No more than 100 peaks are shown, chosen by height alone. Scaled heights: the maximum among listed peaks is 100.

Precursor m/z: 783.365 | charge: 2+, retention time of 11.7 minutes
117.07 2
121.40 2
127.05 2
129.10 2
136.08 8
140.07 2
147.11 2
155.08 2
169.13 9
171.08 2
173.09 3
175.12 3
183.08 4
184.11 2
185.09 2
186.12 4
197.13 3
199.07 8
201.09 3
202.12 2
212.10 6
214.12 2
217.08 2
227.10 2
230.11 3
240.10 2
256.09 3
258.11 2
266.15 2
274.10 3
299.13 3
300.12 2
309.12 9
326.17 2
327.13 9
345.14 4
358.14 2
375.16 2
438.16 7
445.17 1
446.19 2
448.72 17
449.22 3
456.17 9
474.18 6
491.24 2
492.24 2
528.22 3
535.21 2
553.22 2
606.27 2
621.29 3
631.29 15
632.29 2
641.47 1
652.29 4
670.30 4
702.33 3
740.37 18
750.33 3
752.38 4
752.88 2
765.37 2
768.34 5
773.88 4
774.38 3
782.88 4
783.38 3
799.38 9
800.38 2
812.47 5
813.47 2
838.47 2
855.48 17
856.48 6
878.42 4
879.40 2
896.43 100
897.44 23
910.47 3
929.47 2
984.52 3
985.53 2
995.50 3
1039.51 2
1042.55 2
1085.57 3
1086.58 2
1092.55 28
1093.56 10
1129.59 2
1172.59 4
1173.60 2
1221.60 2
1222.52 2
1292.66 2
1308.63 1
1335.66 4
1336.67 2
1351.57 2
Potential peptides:
1. EAGSEPVPPAPEEEK (fairly confident, 90%)
Elemental formula: C67H104N16O27
Explained intensity: 63%
Cleavages seen: 10 of 14
Measured neutral mass: 1564.715 Da
Order taken from the database: E1-A2, P11-E14
Ions assigned:
- 129.10: y1-H2O
- 147.11: y1
- 169.13: PV-CO internal
- 173.09: a2
- 183.08: b2-H2O
- 197.13: PV internal
- 199.07: SE-H2O internal
- 201.09: b2
- 217.08: SE internal
- 227.10: EP internal
- 230.11: a3
- 240.10: b3-H2O
- 256.09: GSE-H2O internal
- 258.11: b3
- 266.15: PPA internal
- 274.10: GSE internal
- 326.17: EPV internal
- 327.13: b4-H2O
- 345.14: b4
- 446.19: a5
- 448.72: y8²⁺
- 449.22: y8²⁺ 13C
- 456.17: b5-H2O
- 474.18: b5
- 492.24: PPAPE internal
- 553.22: b6-H2O
- 621.29: PPAPEE internal
- 631.29: y5
- 632.29: y5 13C
- 652.29: b7-H2O
- 670.30: b7
- 702.33: y6
- 799.38: y7
- 800.38: y7 13C
- 878.42: y8-H2O
- 896.43: y8
- 897.44: y8 13C
- 995.50: y9
- 1092.55: y10
- 1093.56: y10 13C
- 1221.60: y11
- 1308.63: y12

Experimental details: Organism(s): Canis lupus lupus. Peptides were produced with trypsin as the protease. Instrument for these spectra: Q Exactive.